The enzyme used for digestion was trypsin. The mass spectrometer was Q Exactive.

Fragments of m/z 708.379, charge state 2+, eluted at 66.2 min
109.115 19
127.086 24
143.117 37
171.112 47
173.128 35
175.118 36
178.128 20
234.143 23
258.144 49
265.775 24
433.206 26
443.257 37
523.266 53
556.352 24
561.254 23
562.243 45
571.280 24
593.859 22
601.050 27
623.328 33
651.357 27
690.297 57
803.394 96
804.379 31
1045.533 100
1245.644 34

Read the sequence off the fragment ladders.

The precursor, m/z 708.379 with charge state 2+, has neutral mass 1414.743 Da.

Reading the y ions from the C-terminus, with water plus a proton (19.018) as the start:
y1 175.118: +156.100 = R
y3 433.206: +258.088 = possibly E + E
y4 562.243: +129.037 = E
y5 690.297: +128.054 = Q
y6 803.394: +113.097 = L/I
y? 1045.533: +242.139 = a gap, perhaps E + L/I, or K + N
y? 1245.644: +200.111 = a gap, perhaps L/I + S, or T + V
Beyond the last y ion, up to the whole peptide (MH+): 170.11 = a gap, perhaps A + V, or G + L/I

Beginning at a proton (1.007), read the b ions from the N-terminus:
b2 171.112: +170.105 = a gap, perhaps A + V, or G + L/I
b3 258.144: +87.032 = S

b 258.144 plus y 1045.533 differs from the neutral mass plus two protons by 113.08 = L/I

Reading, N- to C-terminus: [170.105 Da]SL[242.139 Da]LQE[258.088 Da]R (unresolved stretches are given as masses). Leu and Ile weigh the same, so both are written L.

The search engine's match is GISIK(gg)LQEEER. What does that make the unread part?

- GI: calculated 170.106, observed 170.105
- K(gg): calculated 242.138, observed 242.139
- EE: calculated 258.085, observed 258.088
The peptide's calculated mass is 1414.742 Da.

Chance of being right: 0.99
Fragment annotation: a2 143.117 | b2 171.112 | y1 175.118 | b3 258.144 | y3 433.206 | internal SIK(gg) 443.257 | y7^2 523.266 | y4 562.243 | y9^2 623.328 | y5 690.297 | y6 803.394 | y7 1045.533 | y9 1245.644